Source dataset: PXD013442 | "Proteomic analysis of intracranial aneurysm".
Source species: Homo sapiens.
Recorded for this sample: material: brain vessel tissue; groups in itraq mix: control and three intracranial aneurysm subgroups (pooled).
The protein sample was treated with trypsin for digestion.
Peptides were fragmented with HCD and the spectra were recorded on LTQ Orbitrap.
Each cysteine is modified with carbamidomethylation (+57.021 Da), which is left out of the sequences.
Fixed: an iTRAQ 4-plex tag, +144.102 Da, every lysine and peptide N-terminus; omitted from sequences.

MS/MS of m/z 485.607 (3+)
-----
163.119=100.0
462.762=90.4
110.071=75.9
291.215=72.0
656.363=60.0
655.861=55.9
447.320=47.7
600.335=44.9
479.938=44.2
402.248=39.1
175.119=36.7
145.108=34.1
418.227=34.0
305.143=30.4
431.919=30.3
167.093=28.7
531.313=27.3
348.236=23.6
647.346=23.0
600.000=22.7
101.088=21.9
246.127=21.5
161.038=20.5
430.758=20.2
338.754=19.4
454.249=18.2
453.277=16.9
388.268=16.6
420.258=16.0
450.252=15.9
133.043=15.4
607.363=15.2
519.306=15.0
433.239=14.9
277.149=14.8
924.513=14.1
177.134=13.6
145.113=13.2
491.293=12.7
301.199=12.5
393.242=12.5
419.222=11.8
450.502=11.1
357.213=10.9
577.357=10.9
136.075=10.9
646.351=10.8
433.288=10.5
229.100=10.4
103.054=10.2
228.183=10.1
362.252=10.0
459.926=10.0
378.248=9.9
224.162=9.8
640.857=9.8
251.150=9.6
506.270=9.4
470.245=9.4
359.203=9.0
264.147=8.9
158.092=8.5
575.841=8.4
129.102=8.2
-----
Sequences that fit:
1) CIIPNHEKR - firm, 99%
Mods: only the fixed ones
Monoisotopic mass: 1453.8067 Da
Intensity explained: 34%
Backbone bonds with an ion: 6 of 8
Neutral mass: 1453.799 Da
Stretches of unproven order: P4-N5, H6-E7
Annotation: {"H immonium": 110.07, "C(cam) immonium": 133.04, "y1-NH3": 158.09, "y1": 175.12, "y2^2+": 224.16, "a1": 277.15, "b1": 305.14, "y4^2+": 357.21, "b2": 418.23, "y2": 447.32, "y6-NH3^2+": 454.25, "y6^2+": 462.76, "parent-NH3^3+": 479.94, "y7^2+": 519.31, "b3": 531.31, "y8^2+": 575.84, "b8^2+": 640.86, "y6": 924.51}